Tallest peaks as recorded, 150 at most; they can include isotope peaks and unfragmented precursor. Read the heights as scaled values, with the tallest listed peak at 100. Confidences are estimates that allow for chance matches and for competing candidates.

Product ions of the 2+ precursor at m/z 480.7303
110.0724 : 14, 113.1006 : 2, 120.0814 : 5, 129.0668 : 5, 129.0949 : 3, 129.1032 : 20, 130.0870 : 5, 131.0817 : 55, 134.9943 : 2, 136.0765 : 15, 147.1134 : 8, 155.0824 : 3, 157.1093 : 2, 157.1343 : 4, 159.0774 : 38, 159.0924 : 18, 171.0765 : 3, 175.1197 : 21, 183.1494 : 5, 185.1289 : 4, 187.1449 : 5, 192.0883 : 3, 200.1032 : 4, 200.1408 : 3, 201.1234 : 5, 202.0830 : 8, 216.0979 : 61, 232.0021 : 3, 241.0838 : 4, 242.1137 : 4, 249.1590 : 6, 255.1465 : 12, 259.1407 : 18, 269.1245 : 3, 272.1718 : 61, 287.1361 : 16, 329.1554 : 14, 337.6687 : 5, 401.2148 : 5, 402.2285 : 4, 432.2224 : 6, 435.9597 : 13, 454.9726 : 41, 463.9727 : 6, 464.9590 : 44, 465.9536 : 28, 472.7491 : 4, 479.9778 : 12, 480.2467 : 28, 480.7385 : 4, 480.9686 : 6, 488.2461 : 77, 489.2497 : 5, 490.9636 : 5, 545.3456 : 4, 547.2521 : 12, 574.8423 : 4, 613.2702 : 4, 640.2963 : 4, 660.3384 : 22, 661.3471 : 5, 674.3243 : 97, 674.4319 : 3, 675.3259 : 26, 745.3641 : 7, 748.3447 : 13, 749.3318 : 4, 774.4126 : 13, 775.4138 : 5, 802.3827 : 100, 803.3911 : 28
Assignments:
- y1 +R, 175.1197
- y2 +P, 272.1718
- y3 +E, 401.2148
- y4 +S, 488.2461
- y5 +W, 674.3243
- y5^2, 337.6687
- y6 +A, 745.3641
- y7 +G, 802.3827
- b2 +SA, 159.0774
- b3 +G, 216.0979
- b4 +A, 287.1361
- y1-H2O, 157.1093
- y2-NH3, 255.1465
- y5-NH3^2, 329.1554
- b4-H2O, 269.1245
- a2, 131.0817
- a4, 259.1407
- internal-AG, 129.0668
- internal-AGA, 200.1032
- W immonium, 159.0924
- y4 M+1, 489.2497
- y5 M+1, 675.3259
- y7 M+1, 803.3911
Interpretation: SAGAWSEPR
How sure: high
Modifications: none
Chemical formula: C41H61N13O14
Calculated mass: 959.4461 Da
Precursor mass error: -0.0 ppm
Bonds covered: 7 of 8
Source protein: ADP-ribosylation factor-like protein 6-interacting protein 6 (ARL6IP6, Q8N6S5)
Observed mass: 959.446 Da
Residues the ladder does not order: S1-A2

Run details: Derived from Homo sapiens. Frag. method: HCD.